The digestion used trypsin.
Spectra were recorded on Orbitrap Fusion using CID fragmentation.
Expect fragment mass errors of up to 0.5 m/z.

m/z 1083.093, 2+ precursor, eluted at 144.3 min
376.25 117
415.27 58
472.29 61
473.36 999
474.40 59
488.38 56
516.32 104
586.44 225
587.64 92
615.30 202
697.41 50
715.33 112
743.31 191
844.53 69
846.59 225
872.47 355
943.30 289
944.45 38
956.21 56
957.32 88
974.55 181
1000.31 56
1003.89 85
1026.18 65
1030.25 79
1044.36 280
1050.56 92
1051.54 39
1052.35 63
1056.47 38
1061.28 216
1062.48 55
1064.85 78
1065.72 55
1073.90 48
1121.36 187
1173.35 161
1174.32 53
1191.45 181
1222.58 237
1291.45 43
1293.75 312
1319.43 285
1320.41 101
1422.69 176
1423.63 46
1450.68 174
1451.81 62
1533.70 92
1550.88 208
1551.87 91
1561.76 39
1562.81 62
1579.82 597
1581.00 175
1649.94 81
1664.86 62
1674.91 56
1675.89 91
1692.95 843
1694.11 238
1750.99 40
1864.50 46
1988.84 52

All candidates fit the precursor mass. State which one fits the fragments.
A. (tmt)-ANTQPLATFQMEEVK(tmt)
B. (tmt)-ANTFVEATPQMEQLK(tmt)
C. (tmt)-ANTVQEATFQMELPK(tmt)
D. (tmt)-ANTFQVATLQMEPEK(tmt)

(tmt)-ANTVQEATFQMELPK(tmt), labeled C.

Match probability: 0.99
Fragment ions: 376.25 -> y1 | 473.36 -> y2 | 586.44 -> y3 | 715.33 -> y4 | 846.59 -> y5 | 974.55 -> y6 | 1121.36 -> y7 | 1222.58 -> y8 | 1293.75 -> y9 | 1422.69 -> y10 | 1550.88 -> y11 | 1649.94 -> y12 | 1750.99 -> y13 | 415.27 -> b2 | 516.32 -> b3 | 615.30 -> b4 | 743.31 -> b5 | 872.47 -> b6 | 943.30 -> b7 | 1044.36 -> b8 | 1191.45 -> b9 | 1319.43 -> b10 | 1450.68 -> b11 | 1579.82 -> b12 | 1692.95 -> b13 | 697.41 -> y4-H2O | 1533.70 -> y11-NH3 | 1561.76 -> b12-H2O | 1562.81 -> b12-NH3 | 1674.91 -> b13-H2O | 1675.89 -> b13-NH3 | 488.38 -> a3 | 844.53 -> a6 | 1664.86 -> a13 | 1073.90 -> p-H2O++ | 474.40 -> y2 isotope | 944.45 -> b7 isotope | 1320.41 -> b10 isotope | 1423.63 -> y10 isotope | 1451.81 -> b11 isotope | 1551.87 -> y11 isotope | 1581.00 -> b12 isotope | 1694.11 -> b13 isotope